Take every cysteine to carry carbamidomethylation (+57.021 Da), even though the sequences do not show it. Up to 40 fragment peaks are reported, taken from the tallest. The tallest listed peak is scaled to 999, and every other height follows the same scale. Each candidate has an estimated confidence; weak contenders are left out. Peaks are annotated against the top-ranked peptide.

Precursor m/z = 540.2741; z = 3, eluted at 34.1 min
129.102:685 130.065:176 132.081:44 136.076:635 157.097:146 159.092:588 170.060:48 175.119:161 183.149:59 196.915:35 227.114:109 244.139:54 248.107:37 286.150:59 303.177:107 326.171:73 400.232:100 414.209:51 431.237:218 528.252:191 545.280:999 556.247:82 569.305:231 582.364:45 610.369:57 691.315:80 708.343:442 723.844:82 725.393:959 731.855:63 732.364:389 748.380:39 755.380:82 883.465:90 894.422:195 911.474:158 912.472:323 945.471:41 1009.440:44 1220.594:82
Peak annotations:
m/z 175.119: y1 +R
m/z 303.177: y2 +Q
m/z 431.237: y3 +Q
m/z 545.280: y4 +N
m/z 708.343: y5 +Y
m/z 894.422: y6 +W
m/z 1009.440: y7 +D
m/z 157.097: b2 +GV
m/z 400.232: b4 +SR
m/z 610.369: b6 +PL
m/z 725.393: b7 +D
m/z 911.474: b8 +W
m/z 286.150: y2-NH3
m/z 414.209: y3-NH3
m/z 528.252: y4-NH3
m/z 691.315: y5-NH3
m/z 129.102: a2
m/z 244.139: SR internal
m/z 326.171: PLD internal
m/z 136.076: Imm-Y
m/z 159.092: Imm-W
Proposed peptide: GVSRPLDWYNQQR
Estimated confidence: confident
Modified residues: none
Theoretical neutral mass: 1617.8012 Da
Error: -0.4 ppm
Bonds covered: 9 of 12
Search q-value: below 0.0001
Source protein: Uncharacterized protein (SMACR_07104, A0A8S8ZJI2)
Protein's organism: Sordaria macrospora
Neutral mass: 1617.800 Da

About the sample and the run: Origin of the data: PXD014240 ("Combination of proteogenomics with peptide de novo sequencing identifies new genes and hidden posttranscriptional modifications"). Species sampled: Sordaria macrospora. The protease used was trypsin.